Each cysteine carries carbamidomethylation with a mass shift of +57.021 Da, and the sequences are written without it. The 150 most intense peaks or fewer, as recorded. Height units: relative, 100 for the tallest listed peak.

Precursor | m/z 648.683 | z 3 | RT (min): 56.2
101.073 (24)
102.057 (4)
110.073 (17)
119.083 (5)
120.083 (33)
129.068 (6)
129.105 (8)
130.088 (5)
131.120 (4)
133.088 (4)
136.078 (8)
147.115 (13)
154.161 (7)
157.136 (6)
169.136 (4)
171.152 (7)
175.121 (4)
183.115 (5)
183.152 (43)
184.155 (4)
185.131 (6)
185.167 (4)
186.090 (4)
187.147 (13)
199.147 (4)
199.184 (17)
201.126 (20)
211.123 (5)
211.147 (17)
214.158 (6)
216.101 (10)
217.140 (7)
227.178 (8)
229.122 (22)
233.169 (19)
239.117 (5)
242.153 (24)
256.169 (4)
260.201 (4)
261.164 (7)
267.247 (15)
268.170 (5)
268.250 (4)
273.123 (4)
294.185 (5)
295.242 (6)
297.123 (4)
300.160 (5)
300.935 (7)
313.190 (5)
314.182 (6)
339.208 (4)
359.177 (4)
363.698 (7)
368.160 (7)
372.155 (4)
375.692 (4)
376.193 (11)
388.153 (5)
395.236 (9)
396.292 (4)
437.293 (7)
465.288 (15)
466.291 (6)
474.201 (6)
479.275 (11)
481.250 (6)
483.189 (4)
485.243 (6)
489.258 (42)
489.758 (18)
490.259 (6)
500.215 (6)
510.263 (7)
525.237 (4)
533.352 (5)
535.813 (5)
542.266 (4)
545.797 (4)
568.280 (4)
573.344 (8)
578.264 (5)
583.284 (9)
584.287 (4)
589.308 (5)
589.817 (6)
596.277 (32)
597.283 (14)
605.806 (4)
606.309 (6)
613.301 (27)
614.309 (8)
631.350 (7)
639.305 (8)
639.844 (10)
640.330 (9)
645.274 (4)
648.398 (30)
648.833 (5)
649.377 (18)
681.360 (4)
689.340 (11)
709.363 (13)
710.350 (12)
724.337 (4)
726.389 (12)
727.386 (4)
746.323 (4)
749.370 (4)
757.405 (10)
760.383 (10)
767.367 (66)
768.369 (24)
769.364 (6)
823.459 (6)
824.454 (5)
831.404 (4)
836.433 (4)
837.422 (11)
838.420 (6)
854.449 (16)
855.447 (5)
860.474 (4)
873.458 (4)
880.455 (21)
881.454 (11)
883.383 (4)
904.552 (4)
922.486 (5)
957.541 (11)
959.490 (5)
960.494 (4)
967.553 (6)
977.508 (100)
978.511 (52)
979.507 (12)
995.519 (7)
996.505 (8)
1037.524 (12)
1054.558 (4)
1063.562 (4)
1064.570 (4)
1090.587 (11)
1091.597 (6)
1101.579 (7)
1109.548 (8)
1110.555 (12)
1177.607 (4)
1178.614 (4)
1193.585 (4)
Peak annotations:
ion	m/z
imm Q	101.07
imm E	102.06
imm F	120.08
int AG	129.07
y1-H2O	129.11
y1-NH3	130.09
y1	147.12
int AI-CO	157.14
int LP-CO	183.15
int LP-CO iso1	184.16
int AI	185.13
int AN	186.09
a2	201.13
int LP	211.15
int IQ-CO	214.16
b2	229.12
int IQ	242.15
int PIG	268.17
y2	294.19
b3	300.16
int AIQ	313.19
int QLP	339.21
int DANA	372.16
y3	395.24
b5	485.24
y9++	489.26
y9++ iso1	489.76
y9++ iso2	490.26
y4	510.26
b6-NH3	525.24
b6	542.27
y10++	545.80
int PIGAED	583.28
int PIGAED iso1	584.29
b7-NH3	596.28
b7-NH3 iso1	597.28
b7	613.30
b7 iso1	614.31
y5	639.31
b8-NH3	709.36
y6	710.35
b8	726.39
y15-NH3++	757.41
y7	767.37
y7 iso1	768.37
b9-H2O	836.43
b9-NH3	837.42
b9-NH3 iso1	838.42
b9	854.45
b9 iso1	855.45
y8	880.46
y8 iso1	881.45
y9-H2O	959.49
y9-H2O iso1	960.49
y9	977.51
y9 iso1	978.51
y9 iso2	979.51
y10	1090.59
y10 iso1	1091.60
Assignment: LDANAGAIQLPIGAEDTFK
Estimated confidence: almost certain
Formula: C86H138N22O29
Calculated monoisotopic mass: 1943.0000 Da
Explained intensity: 58%
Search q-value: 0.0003
Species: Brochothrix thermosphacta
Residues whose order the peaks leave open: L1-D2, N4-A5

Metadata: Experimental condition: material: bacterial cells; medium: meat simulation medium; time: exponential growth phase. enzyme=trypsin. Precursors were fragmented using HCD; instrument: Q Exactive HF-X.